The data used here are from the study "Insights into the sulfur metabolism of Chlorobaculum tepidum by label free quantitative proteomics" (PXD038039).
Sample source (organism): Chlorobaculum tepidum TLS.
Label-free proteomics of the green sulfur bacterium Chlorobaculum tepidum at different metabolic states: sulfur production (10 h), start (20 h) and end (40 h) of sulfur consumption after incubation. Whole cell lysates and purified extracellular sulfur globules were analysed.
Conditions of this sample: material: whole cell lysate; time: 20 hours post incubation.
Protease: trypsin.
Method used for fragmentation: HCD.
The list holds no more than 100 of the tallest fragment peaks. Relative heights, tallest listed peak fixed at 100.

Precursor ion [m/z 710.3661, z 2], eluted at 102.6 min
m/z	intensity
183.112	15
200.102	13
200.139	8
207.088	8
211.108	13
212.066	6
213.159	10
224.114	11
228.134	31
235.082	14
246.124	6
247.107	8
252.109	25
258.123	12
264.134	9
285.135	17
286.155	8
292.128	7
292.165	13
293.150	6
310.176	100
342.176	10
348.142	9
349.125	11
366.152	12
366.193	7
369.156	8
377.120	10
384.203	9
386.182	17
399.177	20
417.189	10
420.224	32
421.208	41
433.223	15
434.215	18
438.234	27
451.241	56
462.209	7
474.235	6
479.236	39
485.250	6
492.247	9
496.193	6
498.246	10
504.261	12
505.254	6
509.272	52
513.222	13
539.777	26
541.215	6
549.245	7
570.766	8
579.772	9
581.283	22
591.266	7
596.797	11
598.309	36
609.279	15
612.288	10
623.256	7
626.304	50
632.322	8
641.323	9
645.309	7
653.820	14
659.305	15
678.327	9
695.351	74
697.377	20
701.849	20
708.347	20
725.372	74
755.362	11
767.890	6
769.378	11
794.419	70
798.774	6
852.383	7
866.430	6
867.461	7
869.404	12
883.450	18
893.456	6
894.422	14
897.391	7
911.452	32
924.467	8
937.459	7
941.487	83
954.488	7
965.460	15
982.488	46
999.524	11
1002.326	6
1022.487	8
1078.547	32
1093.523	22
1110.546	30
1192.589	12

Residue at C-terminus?
That is lysine (K).

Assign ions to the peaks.
| m/z | ion |
|---|---|
| 310.176 | y2 |
| 438.234 | y3 |
| 509.272 | y4 |
| 695.351 | y5 |
| 794.419 | y6 |
| 941.487 | y7 |
| 1078.547 | y8 |
| 539.777 | y8++ |
| 1192.589 | y9 |
| 596.797 | y9++ |
| 653.820 | y10++ |
| 228.134 | b2 |
| 342.176 | b3 |
| 479.236 | b4 |
| 626.304 | b5 |
| 725.372 | b6 |
| 911.452 | b7 |
| 982.488 | b8 |
| 1110.546 | b9 |
| 292.165 | y2-H2O |
| 293.150 | y2-NH3 |
| 420.224 | y3-H2O |
| 421.208 | y3-NH3 |
| 492.247 | y4-NH3 |
| 678.327 | y5-NH3 |
| 924.467 | y7-NH3 |
| 645.309 | y10-NH3++ |
| 211.108 | b2-NH3 |
| 462.209 | b4-NH3 |
| 609.279 | b5-NH3 |
| 708.347 | b6-NH3 |
| 894.422 | b7-NH3 |
| 965.460 | b8-NH3 |
| 1093.523 | b9-NH3 |
| 200.139 | a2 |
| 451.241 | a4 |
| 598.309 | a5 |
| 697.377 | a6 |
| 954.488 | a8 |
| 701.849 | precursor-NH3++ |
| 200.102 | AQ internal |
| 224.114 | NH-CO internal |
| 252.109 | NH internal |
| 258.123 | WA internal |
| 264.134 | QY-CO internal |
| 285.135 | HF internal |
| 286.155 | VW internal |
| 292.128 | QY internal |
| 366.152 | NNH internal |
| 384.203 | HFV internal |
| 386.182 | WAQ internal |
| 399.177 | NHF internal |
| 433.223 | FVW internal |
| 485.250 | VWAQ internal |
| 498.246 | NHFV internal |
| 504.261 | FVWA internal |
| 513.222 | NNHF internal |
| 549.245 | WAQY internal |

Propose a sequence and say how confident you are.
{"LNNHFVWAQYK": "90%"}

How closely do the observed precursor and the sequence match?
A theoretical m/z of 710.3620 puts the error at +5.7 ppm.

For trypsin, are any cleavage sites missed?
Zero.

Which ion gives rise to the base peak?
mz=310.176; ion=y2; description=the last 2 residues (YK), charge 1+

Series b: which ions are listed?
b2, b3, b4, b5, b6, b7, b8 and b9.